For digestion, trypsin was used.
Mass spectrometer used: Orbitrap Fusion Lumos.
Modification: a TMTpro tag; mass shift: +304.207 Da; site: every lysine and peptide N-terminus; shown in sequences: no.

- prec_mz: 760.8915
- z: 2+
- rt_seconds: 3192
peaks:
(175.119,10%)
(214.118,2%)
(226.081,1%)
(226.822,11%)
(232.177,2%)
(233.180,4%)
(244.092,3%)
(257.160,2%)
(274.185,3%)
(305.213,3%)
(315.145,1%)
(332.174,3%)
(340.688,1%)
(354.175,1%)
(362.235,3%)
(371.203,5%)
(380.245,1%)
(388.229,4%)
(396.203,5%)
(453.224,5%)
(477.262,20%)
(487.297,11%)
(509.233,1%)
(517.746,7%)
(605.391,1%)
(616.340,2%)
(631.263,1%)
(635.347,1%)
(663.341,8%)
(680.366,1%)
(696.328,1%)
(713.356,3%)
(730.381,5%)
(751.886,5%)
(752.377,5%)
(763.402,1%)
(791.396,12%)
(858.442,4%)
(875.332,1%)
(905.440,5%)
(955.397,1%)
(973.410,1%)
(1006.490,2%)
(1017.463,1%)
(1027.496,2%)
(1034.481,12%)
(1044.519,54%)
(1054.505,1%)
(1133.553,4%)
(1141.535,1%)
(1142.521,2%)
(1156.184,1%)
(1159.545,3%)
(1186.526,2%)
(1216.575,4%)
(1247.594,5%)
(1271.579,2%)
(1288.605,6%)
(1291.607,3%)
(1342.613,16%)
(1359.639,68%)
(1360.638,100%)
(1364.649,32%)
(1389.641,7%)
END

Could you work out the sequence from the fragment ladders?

Taking the precursor at m/z 760.8915 with its charge of 2+, we get a neutral mass of 1519.768 Da.

y ladder, starting at 19.018 for water plus a proton, read from the C-terminus:
y1 175.119: +156.101 = R
y2 274.185: +99.066 = V
y3 388.229: +114.044 = N
y4 487.297: +99.068 = V
y5 616.340: +129.043 = E
y6 730.381: +114.041 = N
y7 858.442: +128.061 = Q
y8 1044.519: +186.077 = W
y9 1159.545: +115.026 = D
MH+ - last y ion: 361.23 = G with the terminal +304.21

The b series is read from the N-terminus and starts from a proton (1.007):
b1 362.235: +361.228 = G with the terminal +304.21
b2 477.262: +115.027 = D
b3 663.341: +186.079 = W
b4 791.396: +128.055 = Q
b5 905.440: +114.044 = N
b6 1034.481: +129.041 = E
b7 1133.553: +99.072 = V
b8 1247.594: +114.041 = N
Step from the final b ion to the whole peptide (MH+ - H2O): 255.17 = a gap that fits R + V (order open)

Record: peptide GDWQNEVNVR, matched; mass 1519.770 Da, calculated.

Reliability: 99%
Fragment annotation: 175.12 y1, 257.16 y2-NH3, 274.19 y2, 305.21 tag ion, 362.24 b1, 371.20 y3-NH3, 388.23 y3, 477.26 b2, 487.30 y4, 616.34 y5, 635.35 a3, 663.34 b3, 713.36 y6-NH3, 730.38 y6, 751.89 parent-H2O++, 752.38 parent-NH3++, 763.40 a4, 791.40 b4, 858.44 y7, 905.44 b5, 1006.49 a6, 1017.46 b6-NH3, 1027.50 y8-NH3, 1034.48 b6, 1044.52 y8, 1133.55 b7, 1141.54 y9-H2O, 1142.52 y9-NH3, 1159.55 y9, 1247.59 b8